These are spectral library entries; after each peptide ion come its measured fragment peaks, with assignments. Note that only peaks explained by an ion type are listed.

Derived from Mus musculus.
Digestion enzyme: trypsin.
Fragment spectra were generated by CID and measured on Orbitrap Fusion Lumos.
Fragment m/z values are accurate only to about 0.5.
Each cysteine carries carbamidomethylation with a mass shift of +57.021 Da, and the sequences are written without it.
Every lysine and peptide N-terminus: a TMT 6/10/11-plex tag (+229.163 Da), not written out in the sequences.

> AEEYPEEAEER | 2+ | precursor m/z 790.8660
-----
(301.14) 145 <b1>
(303.91) 470 <y2>
(402.10) 192 <a2>
(430.18) 362 <b2 or y7 2+>
(504.15) 408 <y4>
(531.14) 139 <a3>
(558.96) 472 <b3>
(633.10) 279 <y5>
(694.16) 147 <a4>
(722.26) 1000 <b4>
(723.14) 147 <b4 13C>
(781.86) 625 <p-H2O 2+>
(859.34) 413 <y7>
(948.16) 379 <b6>
(1022.18) 469 <y8>
(1077.38) 458 <b7>
(1148.05) 134 <b8>
(1151.24) 448 <y9>
(1277.30) 657 <b9>
(1280.23) 184 <y10>
(1406.29) 312 <b10>
-----
How sure: firm, 99%

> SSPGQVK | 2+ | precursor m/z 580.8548
-----
(289.13) 87 <a1>
(317.13) 292 <b1>
(376.15) 716 <a2 or y1>
(386.18) 81 <b2-H2O>
(404.16) 473 <b2>
(422.63) 58 <y6 2+>
(473.25) 88 <a3>
(475.24) 211 <y2>
(572.02) 919 <p-H2O 2+>
(603.25) 76 <y3>
(660.45) 77 <y4>
(686.31) 253 <b5>
(687.47) 123 <b5 13C>
(757.44) 1000 <y5>
(758.56) 92 <y5 13C>
(785.35) 260 <b6>
(844.37) 297 <y6>
-----
How sure: firm, 99%